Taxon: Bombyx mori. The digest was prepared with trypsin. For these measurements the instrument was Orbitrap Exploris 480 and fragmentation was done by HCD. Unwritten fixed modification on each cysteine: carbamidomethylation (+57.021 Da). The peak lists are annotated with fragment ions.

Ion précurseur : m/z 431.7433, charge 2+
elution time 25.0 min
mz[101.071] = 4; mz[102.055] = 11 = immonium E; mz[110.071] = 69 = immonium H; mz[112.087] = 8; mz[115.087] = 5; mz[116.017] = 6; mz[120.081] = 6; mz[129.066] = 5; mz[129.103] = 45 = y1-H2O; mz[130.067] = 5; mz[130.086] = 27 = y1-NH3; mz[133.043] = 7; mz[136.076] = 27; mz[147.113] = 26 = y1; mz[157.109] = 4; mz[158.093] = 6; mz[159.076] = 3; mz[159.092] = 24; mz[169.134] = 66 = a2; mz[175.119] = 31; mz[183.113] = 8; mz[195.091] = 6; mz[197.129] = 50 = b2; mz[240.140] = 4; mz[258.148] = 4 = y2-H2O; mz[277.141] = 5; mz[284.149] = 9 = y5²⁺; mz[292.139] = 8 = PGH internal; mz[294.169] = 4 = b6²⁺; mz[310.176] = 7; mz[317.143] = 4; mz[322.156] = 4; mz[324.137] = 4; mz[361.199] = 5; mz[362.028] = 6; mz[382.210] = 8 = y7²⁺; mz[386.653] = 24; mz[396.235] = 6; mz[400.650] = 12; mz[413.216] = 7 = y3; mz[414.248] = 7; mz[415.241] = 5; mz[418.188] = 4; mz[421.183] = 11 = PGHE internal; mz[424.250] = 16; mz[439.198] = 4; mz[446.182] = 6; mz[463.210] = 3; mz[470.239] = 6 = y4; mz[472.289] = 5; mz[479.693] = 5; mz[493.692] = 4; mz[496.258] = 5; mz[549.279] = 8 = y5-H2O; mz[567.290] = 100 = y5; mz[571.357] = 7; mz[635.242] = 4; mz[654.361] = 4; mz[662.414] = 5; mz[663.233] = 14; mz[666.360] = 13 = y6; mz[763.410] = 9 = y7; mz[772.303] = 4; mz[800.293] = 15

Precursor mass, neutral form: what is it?
861.472 Da; that is (m/z − 1.00728) times 2.

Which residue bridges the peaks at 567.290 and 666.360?
The distance between the peaks is 99.070, which fits the residue mass of valine (V), 99.068.

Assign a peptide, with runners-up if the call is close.
1) VPVPGHEK - high, 99%
Likely interfering peptide: RCECGHWYK [z=3] - y2 310.176, b3 446.182, y3 496.258, b5 663.233, b6 800.293